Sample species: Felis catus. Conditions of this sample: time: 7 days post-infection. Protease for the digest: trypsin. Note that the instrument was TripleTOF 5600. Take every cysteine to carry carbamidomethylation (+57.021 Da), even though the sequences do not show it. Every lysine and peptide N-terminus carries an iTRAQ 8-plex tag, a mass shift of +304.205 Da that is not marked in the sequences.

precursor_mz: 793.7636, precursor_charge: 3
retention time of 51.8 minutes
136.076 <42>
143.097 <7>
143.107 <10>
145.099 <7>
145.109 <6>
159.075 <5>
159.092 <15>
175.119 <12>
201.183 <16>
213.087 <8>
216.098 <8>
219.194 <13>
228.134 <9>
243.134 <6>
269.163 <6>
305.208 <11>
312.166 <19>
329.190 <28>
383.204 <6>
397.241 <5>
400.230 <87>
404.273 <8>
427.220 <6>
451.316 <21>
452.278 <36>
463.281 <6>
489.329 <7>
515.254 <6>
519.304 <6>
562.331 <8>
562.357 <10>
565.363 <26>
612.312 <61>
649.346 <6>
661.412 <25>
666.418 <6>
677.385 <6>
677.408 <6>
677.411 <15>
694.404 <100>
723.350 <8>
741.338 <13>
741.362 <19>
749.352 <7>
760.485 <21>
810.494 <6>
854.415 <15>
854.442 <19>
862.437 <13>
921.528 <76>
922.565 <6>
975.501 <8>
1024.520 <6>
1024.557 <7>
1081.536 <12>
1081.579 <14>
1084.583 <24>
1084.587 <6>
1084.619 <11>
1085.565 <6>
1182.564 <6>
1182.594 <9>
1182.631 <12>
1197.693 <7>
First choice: FLEVQYLTGGLIEPDAPGR - confident
Modified residues: only the fixed ones
Share of listed intensity explained: 62%
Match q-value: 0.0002
Organism: Felis catus
Order not shown by the fragments: V4-Q5, G10-L11, P17-G18
Peaks accounted for: imm(Y) at 136.076 | int. TG at 159.075 | y1 at 175.119 | int. PD at 213.087 | int. TGG at 216.098 | int. VQ at 228.134 | int. LE at 243.134 | y3-NH3 at 312.166 | y3 at 329.190 | y4-NH3 at 383.204 | y4 at 400.230 | b1 at 452.278 | y5 at 515.254 | b2 at 565.363 | y6 at 612.312 | a3 at 666.418 | b3 at 694.404 | y7-H2O at 723.350 | y7 at 741.362 | y8 at 854.442 | b5 at 921.528 | y10 at 1024.557 | y11 at 1081.579 | b6 at 1084.587 | y12 at 1182.594 | b7 at 1197.693